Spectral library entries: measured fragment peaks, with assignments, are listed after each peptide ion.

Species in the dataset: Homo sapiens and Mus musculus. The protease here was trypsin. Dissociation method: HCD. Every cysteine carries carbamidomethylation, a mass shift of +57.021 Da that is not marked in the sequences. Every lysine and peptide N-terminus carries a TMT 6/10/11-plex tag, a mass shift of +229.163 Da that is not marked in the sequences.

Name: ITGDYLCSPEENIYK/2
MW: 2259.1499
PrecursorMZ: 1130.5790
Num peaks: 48
125.219 3
125.355 2
133.834 3
175.119 5
178.291 8
178.308 6
188.159 5
226.117 4
227.102 6 internal-PE
230.169 100 whole tag
308.130 4
315.258 22 a1
343.254 28 b1
376.275 44 y1
444.302 12 b2
470.188 9 internal-PEEN
473.331 5 a3
505.321 6
506.030 4
530.259 7
539.338 31 y2
544.365 5
583.273 5 internal-PEENI
608.323 6
616.350 58 b4
652.427 5 y3
751.415 9 a5
766.464 8 y4
779.413 22 b5
782.396 4
800.471 4
864.503 11 a6
892.495 22 b6
895.497 6 y5
961.533 7
1024.541 11 y6
1052.524 15 b7
1102.597 9
1112.621 5
1121.596 28 y7
1139.561 15 b8
1208.627 7 y8
1365.692 6
1368.652 10 y9
1481.732 5 y10
1511.767 5
1608.731 5 b12
1644.785 6 y11
Certainty: secure

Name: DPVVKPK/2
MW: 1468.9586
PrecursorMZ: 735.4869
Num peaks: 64
173.149 4
175.118 17
175.155 4
178.297 4
186.152 4
230.169 63 whole tag
248.180 18
273.211 10
301.206 5
314.465 3
315.255 5
330.274 3
343.253 14
345.196 33 b1
360.279 19
365.239 3
376.160 40
376.274 10 y1
388.236 3
393.232 12
402.272 5
414.292 5
416.228 5
451.806 9
455.323 3
464.308 6
465.796 3
473.327 100 y2
485.322 4
487.271 14
492.301 15
499.327 5 b5++
523.018 3
528.836 4
533.330 4
541.321 4 b3
558.340 4
561.321 17
563.295 5
563.390 32 y6++
564.836 9
572.380 3
579.331 44
586.343 9
612.385 4 a4
640.387 5 b4
653.451 10 internal-PVVK
675.402 36
693.413 6
717.433 4
718.407 89
830.580 7 y3
840.509 4
900.549 4
929.650 4 y4
969.669 5
997.640 6 b5
1056.684 10
1125.772 19 y6
1188.068 3
1240.788 4
1312.839 6
1313.844 9
1315.861 4
Certainty: probable

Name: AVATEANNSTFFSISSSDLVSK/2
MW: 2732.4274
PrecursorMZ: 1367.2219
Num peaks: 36
111.221 10
118.950 11
147.745 10
156.589 11
169.811 12
178.295 18
195.457 12
230.169 100 whole tag
273.211 26 a1
301.207 69 b1
372.279 23 a2
376.273 48 y1
400.273 75 b2
463.307 90 y2
471.312 58 b3
544.363 16 y3-H2O
562.372 33 y3
572.358 63 b4
673.402 22 a5
675.459 65 y4
701.398 67 b5
728.331 17
746.377 16
772.439 40 b6
790.487 35 y5
877.516 19 y6
886.493 23 b7
903.481 18
964.541 21 y7
1000.521 36 b8
1051.577 80 y8
1170.588 16 b10-H2O
1188.586 20 b10
1251.686 26 y10
1358.708 16 prec-NH3++
1398.777 33 y11
Certainty: secure

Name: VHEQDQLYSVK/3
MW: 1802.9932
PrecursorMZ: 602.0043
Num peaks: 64
110.071 6 imm(H)
120.080 3
136.075 20 imm(Y)
159.092 3
175.118 10
176.159 3
219.655 6
230.170 47 whole tag
233.652 11 b2++
240.098 5
244.092 9 internal-QD
248.179 3
284.176 4
298.174 18 b3++
301.244 8 a1
306.687 12
315.260 4
329.239 22 b1
331.210 18
343.254 15
348.205 11
355.125 7
362.203 32 b4++
372.152 3 internal-QDQ
376.276 68 y1
410.711 9 b5-H2O++
411.204 13 b5-NH3++
419.221 6
419.717 100 b5++
428.230 65
433.298 3
438.302 6 a2
442.323 14
459.310 4
461.237 5
466.298 40 b2
469.748 30
474.740 7 b6-H2O++
475.234 19 b6-NH3++
475.344 35 y2
483.746 83 b6++
508.771 4
510.195 3 internal-HEQD
513.360 7
517.778 9
531.777 3 b7-NH3++
540.289 10 b7++
562.376 93 y3
567.344 5 a3
595.340 35 b3
707.428 5 y4-H2O
723.398 9 b4
724.427 3
725.440 73 y4
838.430 27 b5
838.547 5
855.455 4
872.393 8
929.409 5
938.490 3 a6
966.490 15 b6
1046.601 6
1048.611 5
1079.566 4 b7
Certainty: secure